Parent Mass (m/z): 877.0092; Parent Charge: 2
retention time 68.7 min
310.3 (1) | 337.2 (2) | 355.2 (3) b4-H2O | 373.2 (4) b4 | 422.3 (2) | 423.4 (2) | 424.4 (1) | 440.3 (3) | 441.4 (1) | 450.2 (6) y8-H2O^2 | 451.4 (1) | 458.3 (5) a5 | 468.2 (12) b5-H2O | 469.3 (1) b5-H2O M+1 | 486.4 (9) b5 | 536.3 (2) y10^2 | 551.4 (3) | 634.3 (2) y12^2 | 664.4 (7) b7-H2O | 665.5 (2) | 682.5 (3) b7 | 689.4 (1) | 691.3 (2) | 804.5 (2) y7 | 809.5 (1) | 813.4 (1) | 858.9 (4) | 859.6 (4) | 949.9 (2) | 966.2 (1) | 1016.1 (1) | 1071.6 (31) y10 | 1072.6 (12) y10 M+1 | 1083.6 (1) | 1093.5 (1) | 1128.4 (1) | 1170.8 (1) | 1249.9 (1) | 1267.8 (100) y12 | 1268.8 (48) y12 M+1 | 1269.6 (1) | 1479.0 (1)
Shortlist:
- IGTTIPVPGIDTSIIQK, fairly high
Elemental formula: C79H137N19O25
Calculated monoisotopic mass: 1752.0033 Da
Bond coverage: 4 of 16
From protein: Protein translocase subunit SecY (prlA, A0AAX3H4F5)
Species: Clostridioides difficile
Order not fixed by the main ion series: I1-T4, P6-V7, P8-I10, D11-K17

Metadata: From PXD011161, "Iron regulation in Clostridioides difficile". The sample was prepared from Clostridioides difficile 050-P50-2011. Protease: trypsin. Instrument: LTQ Orbitrap Elite (fragmentation by CID). Expect fragment mass errors of up to 0.5 m/z.